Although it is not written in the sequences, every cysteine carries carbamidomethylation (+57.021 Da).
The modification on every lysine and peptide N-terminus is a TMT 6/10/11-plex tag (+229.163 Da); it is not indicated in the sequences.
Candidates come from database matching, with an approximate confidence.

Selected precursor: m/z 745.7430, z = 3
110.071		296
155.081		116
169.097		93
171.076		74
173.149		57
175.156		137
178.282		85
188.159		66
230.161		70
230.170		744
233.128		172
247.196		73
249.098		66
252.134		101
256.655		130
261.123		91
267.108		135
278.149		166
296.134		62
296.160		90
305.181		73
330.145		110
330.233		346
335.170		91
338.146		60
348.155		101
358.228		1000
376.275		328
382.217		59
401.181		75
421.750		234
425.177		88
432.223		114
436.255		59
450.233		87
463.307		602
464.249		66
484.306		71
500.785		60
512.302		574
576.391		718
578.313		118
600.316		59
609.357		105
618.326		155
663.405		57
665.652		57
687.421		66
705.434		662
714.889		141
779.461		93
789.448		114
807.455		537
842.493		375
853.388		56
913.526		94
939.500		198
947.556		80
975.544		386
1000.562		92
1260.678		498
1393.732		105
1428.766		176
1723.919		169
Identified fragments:
ion	m/z
y1 +K	376.275
y2 +S	463.307
y3 +I	576.391
y4 +E	705.434
y5 +H	842.493
y5^2+	421.750
y6 +A	913.526
y7 +S	1000.562
y7^2+	500.785
y9 +PY	1260.678
y11 +PA	1428.766
y11^2+	714.889
y14 +PPT	1723.919
y16^2+ +PG	939.500
b1 +Q	358.228
b3 +PG	512.302
b4 +P	609.357
b6 +PT	807.455
b8 +PA	975.544
b12	1393.732
y4-H2O	687.421
b6-H2O	789.448
a1	330.233
a3	484.306
a6	779.461
a8	947.556
int. PG	155.081
int. PA	169.097
int. PY-CO	233.128
int. HE-H2O	249.098
int. PGP	252.134
int. PY	261.123
int. HE	267.108
int. PPT-H2O	278.149
int. SAH	296.134
int. PPT	296.160
int. PYS-H2O	330.145
int. AHE	338.146
int. PYS	348.155
int. SAHE	425.177
int. PGPPT	450.233
int. PPTPA	464.249
imm. H	110.071
intact tag	230.170
Matches:
1. QPGPPTPAPYSAHEISK	0.99
Modified residues: only the fixed ones | Mass error: -1.3 ppm | Organism: Mus musculus | Precursor neutral mass: 2234.207 Da | Residues whose order the peaks leave open: P2-G3, P5-T6, P7-A8, P9-Y10

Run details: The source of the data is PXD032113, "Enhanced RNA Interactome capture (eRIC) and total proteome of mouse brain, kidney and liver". The sample was prepared from Mus musculus. Sample conditions: strain: C57BL/6J; genotype: wild type. Proteolysis was carried out with trypsin. The experiment used Orbitrap Fusion Lumos as its mass spectrometer.